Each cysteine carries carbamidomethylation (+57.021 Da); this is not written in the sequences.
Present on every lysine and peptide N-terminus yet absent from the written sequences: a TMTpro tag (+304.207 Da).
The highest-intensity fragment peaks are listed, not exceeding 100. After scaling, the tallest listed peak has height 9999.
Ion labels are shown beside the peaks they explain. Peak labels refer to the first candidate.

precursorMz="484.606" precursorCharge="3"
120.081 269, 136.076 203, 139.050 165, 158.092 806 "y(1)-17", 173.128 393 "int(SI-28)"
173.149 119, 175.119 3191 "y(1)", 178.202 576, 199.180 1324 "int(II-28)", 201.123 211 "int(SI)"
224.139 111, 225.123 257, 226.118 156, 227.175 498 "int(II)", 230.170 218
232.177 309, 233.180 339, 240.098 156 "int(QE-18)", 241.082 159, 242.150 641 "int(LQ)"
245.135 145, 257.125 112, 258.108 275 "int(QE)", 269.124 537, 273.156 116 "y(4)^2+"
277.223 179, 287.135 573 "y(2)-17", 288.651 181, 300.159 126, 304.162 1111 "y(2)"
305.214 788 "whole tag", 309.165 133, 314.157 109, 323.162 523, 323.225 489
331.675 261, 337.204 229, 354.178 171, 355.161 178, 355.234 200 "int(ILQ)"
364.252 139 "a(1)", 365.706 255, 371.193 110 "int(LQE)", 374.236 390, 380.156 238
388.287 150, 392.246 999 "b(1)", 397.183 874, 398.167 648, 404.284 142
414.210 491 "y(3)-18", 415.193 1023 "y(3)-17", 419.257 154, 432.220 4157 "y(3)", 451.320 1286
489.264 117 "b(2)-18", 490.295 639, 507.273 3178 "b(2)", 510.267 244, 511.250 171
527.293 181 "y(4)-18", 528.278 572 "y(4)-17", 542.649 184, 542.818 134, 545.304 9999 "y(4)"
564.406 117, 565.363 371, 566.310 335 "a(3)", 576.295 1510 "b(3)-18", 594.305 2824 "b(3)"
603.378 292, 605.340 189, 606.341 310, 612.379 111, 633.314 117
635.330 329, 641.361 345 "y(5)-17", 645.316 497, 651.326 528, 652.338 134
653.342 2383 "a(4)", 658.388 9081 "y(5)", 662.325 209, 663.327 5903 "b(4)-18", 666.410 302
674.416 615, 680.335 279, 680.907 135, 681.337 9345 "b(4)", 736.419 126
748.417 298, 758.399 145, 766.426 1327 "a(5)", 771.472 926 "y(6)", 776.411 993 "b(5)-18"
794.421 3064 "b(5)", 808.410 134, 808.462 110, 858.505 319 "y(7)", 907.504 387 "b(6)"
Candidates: {"SDSSIILQER": 0.99}
PTMs: only the fixed ones
Chemical formula: C55[13C]7H107N15[15N]2O22
Monoisotopic mass: 1450.7952 Da
Intensity explained: 80%
Cleavages seen: 9 of 9
Measured neutral mass: 1450.796 Da
Stretches of unproven order: none

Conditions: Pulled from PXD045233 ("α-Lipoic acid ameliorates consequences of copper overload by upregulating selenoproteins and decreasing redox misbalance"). This one is from Mus musculus. The sample: strain: 3T3-L1; material: preadipocytes; method: TMTpro labelling, no fractionation. Digested with trypsin. MS2 fragmentation method: HCD.